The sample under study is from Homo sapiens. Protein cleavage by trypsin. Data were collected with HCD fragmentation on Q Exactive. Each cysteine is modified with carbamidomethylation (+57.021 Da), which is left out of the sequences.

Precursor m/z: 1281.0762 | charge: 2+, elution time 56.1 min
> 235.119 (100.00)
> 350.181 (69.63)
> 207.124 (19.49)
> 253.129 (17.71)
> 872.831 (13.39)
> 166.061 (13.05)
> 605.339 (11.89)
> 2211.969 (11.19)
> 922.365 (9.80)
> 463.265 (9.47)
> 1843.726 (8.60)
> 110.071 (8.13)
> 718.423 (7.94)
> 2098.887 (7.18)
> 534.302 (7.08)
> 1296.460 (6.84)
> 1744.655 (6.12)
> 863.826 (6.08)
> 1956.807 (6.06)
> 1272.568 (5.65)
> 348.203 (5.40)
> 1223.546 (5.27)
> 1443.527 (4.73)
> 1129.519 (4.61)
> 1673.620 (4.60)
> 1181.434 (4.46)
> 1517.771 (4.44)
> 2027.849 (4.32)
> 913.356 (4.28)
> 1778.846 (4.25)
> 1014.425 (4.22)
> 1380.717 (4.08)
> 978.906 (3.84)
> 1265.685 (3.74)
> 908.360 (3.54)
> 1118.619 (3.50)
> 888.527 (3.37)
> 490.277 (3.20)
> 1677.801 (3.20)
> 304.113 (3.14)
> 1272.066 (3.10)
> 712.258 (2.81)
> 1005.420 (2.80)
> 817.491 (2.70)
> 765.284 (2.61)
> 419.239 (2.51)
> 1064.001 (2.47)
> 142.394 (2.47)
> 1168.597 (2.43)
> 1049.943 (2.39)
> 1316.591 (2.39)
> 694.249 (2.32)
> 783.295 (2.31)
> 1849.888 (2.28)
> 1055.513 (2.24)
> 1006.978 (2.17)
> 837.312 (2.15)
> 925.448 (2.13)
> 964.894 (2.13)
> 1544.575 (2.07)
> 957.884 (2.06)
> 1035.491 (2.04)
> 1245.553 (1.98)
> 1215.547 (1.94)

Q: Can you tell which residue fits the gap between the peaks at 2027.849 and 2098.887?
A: The separation is 71.038, consistent with alanine (A) at residue mass 71.037.

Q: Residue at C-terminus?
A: Proline, P.

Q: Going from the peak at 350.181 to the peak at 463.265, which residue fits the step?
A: They sit 113.084 apart, and that matches leucine or isoleucine (L/I) (residue mass 113.084).

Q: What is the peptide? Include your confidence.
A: TSDMGGYATCHDFTEAVIAALPHP [99%]

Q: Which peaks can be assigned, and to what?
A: y2 253.129, y3 350.181, y4 463.265, y5 534.302, y6 605.339, y7 718.423, y8 817.491, y9 888.527, y11 1118.619, y12 1265.685, y13 1380.717, y14 1517.771, y15 1677.801, y16 1778.846, y17 1849.888, y17(2+) 925.448, y18(2+) 1006.978, y19(2+) 1035.491, y20(2+) 1064.001, y21(2+) 1129.519, b3 304.113, b7 712.258, b8 783.295, b11 1181.434, b12 1296.460, b13 1443.527, b14 1544.575, b15 1673.620, b15(2+) 837.312, b16 1744.655, b16(2+) 872.831, b17 1843.726, b17(2+) 922.365, b18 1956.807, b18(2+) 978.906, b19 2027.849, b19(2+) 1014.425, b20 2098.887, b20(2+) 1049.943, b21 2211.969, b23(2+) 1223.546, y2-H2O 235.119, b7-H2O 694.249, b8-H2O 765.284, b16-H2O(2+) 863.826, b17-H2O(2+) 913.356, b19-H2O(2+) 1005.420, prec-H2O(2+) 1272.066, prec-NH3(2+) 1272.568, internal LPH 348.203, internal ALPH 419.239, H immonium 110.071

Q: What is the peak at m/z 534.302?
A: The peak at m/z 534.302 belongs to y5, i.e. the last 5 residues (ALPHP), charge 1+.

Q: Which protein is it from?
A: Isoform A of Isocitrate dehydrogenase [NAD] subunit beta, mitochondrial (IDH3B, O43837-2), residues 360 to 383.